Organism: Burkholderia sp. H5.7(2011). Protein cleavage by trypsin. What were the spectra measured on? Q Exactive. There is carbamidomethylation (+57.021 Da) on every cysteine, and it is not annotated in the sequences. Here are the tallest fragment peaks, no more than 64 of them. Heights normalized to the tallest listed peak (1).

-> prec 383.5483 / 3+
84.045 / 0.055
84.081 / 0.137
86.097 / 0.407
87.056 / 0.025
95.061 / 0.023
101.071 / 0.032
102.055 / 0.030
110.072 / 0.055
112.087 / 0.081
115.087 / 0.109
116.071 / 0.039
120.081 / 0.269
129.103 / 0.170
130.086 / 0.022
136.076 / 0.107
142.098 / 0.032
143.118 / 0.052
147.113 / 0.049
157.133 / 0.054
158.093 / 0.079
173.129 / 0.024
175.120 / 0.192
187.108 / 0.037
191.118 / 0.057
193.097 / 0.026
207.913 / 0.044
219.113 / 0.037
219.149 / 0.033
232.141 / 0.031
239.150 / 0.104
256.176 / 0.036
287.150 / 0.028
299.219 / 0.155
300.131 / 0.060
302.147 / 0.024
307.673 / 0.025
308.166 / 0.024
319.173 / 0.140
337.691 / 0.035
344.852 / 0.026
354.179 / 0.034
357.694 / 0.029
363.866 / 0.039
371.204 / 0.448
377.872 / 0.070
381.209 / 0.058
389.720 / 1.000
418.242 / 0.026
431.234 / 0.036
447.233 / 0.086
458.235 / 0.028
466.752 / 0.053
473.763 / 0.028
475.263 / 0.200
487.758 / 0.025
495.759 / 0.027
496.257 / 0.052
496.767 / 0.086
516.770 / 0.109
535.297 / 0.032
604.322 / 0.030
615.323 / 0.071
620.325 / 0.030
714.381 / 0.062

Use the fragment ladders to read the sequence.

The precursor has m/z 383.5483 and charge 3+, which gives a neutral mass of 1147.623 Da.

With water plus a proton (19.018) as the starting point, the y ladder from the C-terminus reads:
y1 175.120: +156.102 = R
y2 232.141: +57.021 = G
y3 319.173: +87.032 = S
y4 418.242: +99.069 = V
y5 475.263: +57.021 = G
Last y ion to MH+: 673.37 = a gap, left open

b series, reading in from the N-terminus, initial value a proton (1.007):
b2 256.176: +255.169 = a gap that could be R + V
b3 371.204: +115.028 = D

From b 371.204, y 475.263 and the neutral mass: 303.17 = a gap that could be F + R

Combined: [gap 255.169]D[gap 303.17]GVSGR. These steps give only the mass of each gap.

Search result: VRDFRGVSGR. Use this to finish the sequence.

255.169 Da is VR, whose residues add up to 255.170.
303.17 Da is FR, whose residues add up to 303.170.
The whole peptide comes to 1147.621 Da, against 1147.623 measured.

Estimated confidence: confident
Interpreted peaks: 112.087 immonium R-NH3, 120.081 b2-NH3(2+), 158.093 y1-NH3, 175.120 y1, 187.108 internal-VS, 232.141 y2, 239.150 b2-NH3, 256.176 b2, 302.147 y3-NH3, 307.673 y6-NH3(2+), 319.173 y3, 337.691 b5(2+), 354.179 b3-NH3, 371.204 b3, 377.872 p-NH3(3+), 381.209 y7-NH3(2+), 389.720 y7(2+), 418.242 y4, 447.233 y8(2+), 458.235 y5-NH3, 475.263 y5, 487.758 b9(2+), 516.770 y9-NH3(2+)